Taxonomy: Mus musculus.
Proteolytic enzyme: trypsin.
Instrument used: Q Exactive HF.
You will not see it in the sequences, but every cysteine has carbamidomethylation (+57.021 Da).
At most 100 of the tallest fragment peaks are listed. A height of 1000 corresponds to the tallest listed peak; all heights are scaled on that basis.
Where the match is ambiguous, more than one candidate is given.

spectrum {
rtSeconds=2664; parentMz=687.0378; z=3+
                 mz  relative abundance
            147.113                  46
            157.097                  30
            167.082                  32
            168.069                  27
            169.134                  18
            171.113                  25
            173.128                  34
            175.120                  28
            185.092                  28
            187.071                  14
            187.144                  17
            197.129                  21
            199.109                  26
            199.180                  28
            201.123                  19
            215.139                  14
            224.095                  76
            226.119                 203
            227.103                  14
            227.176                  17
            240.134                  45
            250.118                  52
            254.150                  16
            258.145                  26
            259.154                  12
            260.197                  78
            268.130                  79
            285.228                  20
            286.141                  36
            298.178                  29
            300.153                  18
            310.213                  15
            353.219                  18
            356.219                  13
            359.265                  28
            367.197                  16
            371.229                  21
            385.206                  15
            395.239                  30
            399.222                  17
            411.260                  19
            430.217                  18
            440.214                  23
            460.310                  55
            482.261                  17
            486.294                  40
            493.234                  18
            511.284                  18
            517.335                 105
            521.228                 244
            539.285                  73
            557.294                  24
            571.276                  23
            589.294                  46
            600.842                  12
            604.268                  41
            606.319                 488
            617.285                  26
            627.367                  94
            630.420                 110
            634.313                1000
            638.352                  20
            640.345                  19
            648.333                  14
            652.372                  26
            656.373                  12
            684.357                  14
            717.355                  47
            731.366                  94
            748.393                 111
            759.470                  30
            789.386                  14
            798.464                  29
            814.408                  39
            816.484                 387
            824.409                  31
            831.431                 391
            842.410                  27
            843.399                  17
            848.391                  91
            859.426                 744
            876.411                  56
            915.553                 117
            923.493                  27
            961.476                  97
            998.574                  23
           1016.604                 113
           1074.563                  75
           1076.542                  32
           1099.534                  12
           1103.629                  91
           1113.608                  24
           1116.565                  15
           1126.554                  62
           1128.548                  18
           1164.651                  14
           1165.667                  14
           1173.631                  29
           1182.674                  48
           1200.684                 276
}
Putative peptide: RFCGLPQPSTVGELGTVLK 99%
PTMs: only the fixed ones
Elemental formula: C91H151N25O27S
Calculated mass: 2058.0932 Da
Mass error: -0.8 ppm
Explained intensity: 75%
Precursor neutral mass: 2058.092 Da
Residues the ladder does not order: R1-G4, G12-E13
Fragment assignments: 147.113 y1 | 157.097 internal VG | 167.082 internal PS-H2O | 171.113 internal GL | 173.128 internal TV-CO | 185.092 internal PS | 187.071 internal GE | 201.123 internal TV | 224.095 b3-NH3^2 | 226.119 internal PQ | 240.134 internal TVG-H2O | 258.145 internal TVG | 260.197 y2 | 268.130 internal PST-H2O | 286.141 internal PST | 300.153 internal GEL | 359.265 y3 | 371.229 y7-H2O^2 | 385.206 internal PSTV | 399.222 internal VGEL | 430.217 b7^2 | 460.310 y4 | 493.234 a4 | 517.335 y5 | 521.228 b4 | 571.276 internal PSTVGE | 600.842 y12^2 | 606.319 a5 | 617.285 b5-NH3 | 630.420 y6 | 634.313 b5 | 731.366 b6 | 816.484 y8 | 831.431 a7 | 859.426 b7 | 915.553 y9 | 1016.604 y10 | 1103.629 y11 | 1126.554 b10-H2O | 1182.674 y12-H2O | 1200.684 y12